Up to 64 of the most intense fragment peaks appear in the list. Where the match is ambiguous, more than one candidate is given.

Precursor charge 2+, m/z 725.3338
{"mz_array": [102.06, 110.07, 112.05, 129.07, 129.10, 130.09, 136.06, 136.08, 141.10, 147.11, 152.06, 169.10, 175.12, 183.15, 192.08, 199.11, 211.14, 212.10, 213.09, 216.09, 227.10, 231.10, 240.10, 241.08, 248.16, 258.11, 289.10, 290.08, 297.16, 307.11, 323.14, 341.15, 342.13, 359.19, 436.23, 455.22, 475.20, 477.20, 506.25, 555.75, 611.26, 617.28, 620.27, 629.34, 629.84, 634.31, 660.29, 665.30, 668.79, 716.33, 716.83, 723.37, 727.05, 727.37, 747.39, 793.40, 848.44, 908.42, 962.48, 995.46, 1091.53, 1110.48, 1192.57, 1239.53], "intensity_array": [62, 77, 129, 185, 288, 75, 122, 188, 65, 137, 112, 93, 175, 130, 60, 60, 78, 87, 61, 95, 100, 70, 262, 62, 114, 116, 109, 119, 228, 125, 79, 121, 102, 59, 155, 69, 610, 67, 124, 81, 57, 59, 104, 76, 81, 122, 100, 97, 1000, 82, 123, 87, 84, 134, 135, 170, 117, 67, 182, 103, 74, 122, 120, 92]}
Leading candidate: LPEDSDKNDNFR, 99%
Modified residues: none
Molecular formula: C60H92N18O24
Share of listed intensity explained: 35%
Bond coverage: 9 of 11
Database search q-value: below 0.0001
Measured neutral mass: 1448.653 Da
Order not shown by the fragments: N8-D9, N10-F11
Ion assignments: imm E 102.06, y1 175.12, a2 183.15, b2 211.14, internal PED 342.13, y3 436.23, b4 455.22, y9++ 555.75, y10-H2O++ 611.26, y10++ 620.27, y11-NH3++ 660.29, y5 665.30, y11++ 668.79, p-H2O++ 716.33, p-NH3++ 716.83, y6 793.40, y7 908.42, y8 995.46, y9 1110.48, y10 1239.53

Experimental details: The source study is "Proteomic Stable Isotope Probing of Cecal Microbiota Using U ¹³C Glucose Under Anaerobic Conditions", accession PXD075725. Sample details: organism: mouse cecal microbiota; treatment: 100% U-13C glucose labelling; medium: deoxygenated M9 medium with 0.3 g/L sodium thioglycolate; setting: anaerobic incubation. Protein cleavage by trypsin. Instrument = Orbitrap Fusion Lumos; fragmentation = HCD.